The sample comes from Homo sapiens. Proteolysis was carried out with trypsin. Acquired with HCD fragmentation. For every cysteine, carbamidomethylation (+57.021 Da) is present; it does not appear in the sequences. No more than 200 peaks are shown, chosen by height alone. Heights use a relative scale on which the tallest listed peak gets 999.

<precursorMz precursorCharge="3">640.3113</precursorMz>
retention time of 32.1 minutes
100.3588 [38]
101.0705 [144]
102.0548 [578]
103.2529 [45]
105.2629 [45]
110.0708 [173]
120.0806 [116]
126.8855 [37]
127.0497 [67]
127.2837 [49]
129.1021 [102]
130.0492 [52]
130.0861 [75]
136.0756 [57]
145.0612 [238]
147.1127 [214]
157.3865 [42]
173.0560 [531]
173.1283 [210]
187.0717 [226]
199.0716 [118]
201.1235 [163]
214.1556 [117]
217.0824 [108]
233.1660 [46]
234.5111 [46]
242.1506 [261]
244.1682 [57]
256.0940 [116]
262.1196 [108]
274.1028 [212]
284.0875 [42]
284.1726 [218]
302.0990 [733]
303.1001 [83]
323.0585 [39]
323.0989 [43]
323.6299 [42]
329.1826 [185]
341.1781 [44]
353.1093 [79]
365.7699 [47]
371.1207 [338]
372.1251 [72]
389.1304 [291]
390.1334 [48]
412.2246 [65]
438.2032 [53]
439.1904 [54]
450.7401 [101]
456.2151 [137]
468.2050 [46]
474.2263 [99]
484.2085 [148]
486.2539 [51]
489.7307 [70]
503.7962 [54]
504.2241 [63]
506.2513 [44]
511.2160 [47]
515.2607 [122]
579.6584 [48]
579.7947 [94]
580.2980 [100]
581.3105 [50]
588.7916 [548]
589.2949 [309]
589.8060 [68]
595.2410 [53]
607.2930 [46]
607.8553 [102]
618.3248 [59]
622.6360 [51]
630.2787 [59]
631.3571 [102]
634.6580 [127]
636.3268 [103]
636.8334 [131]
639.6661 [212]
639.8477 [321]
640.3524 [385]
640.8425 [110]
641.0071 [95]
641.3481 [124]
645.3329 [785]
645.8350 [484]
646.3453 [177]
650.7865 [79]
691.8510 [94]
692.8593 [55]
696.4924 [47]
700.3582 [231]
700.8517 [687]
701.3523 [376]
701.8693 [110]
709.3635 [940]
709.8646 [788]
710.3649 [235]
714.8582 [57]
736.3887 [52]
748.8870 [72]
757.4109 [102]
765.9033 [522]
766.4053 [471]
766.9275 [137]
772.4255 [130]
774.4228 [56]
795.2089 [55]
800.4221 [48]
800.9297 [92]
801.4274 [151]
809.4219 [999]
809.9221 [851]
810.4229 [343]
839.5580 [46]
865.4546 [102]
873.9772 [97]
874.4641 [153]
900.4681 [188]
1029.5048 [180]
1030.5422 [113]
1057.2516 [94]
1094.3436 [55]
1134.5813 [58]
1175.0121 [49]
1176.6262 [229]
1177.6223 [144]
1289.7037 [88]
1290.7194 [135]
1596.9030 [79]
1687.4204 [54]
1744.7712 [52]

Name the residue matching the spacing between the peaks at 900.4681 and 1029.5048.
The distance between the peaks is 129.0367, which fits the residue mass of glutamate (E), 129.0426.

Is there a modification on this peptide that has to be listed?
The answer is no.

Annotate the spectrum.
147.1127	y1
284.1726	y2
900.4681	y8
450.7401	y8^2
1029.5048	y9
515.2607	y9^2
588.7916	y10^2
645.3329	y11^2
709.3635	y12^2
765.9033	y13^2
809.4219	y14^2
173.0560	b2
302.0990	b3
389.1304	b4
630.2787	b6
129.1021	y1-18
130.0861	y1-17
581.3105	y5-17
506.2513	y9-18^2
579.7947	y10-18^2
636.3268	y11-18^2
700.3582	y12-18^2
700.8517	y12-17^2
800.4221	y14-18^2
284.0875	b3-18
371.1207	b4-18
484.2085	b5-18
145.0612	a2
274.1028	a3
173.1283	internal-SL-28
187.0717	internal-GE
199.0716	internal-ES-18
201.1235	internal-SL
214.1556	internal-LQ-28
217.0824	internal-ES
242.1506	internal-LQ
329.1826	internal-SLQ
101.0705	immonium Q
102.0548	immonium E
110.0708	immonium H
120.0806	immonium F
303.1001	b3 iso1
372.1251	b4-18 iso1
390.1334	b4 iso1
580.2980	y10-18^2 iso1
589.2949	y10^2 iso1
636.8334	y11-18^2 iso1
645.8350	y11^2 iso1
701.3523	y12-17^2 iso1
709.8646	y12^2 iso1
710.3649	y12^2 iso2
766.4053	y13^2 iso1
800.9297	y14-18^2 iso1
801.4274	y14-18^2 iso2
809.9221	y14^2 iso1
810.4229	y14^2 iso2

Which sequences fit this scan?
DGESLQLFEQSSRSAHK
Reliability: 99%

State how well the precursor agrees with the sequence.
Calculation gives m/z 640.3133, hence an error of -3.1 ppm.

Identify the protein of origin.
Phenylalanine--tRNA ligase, mitochondrial (FARS2, O95363), residues 211 to 227.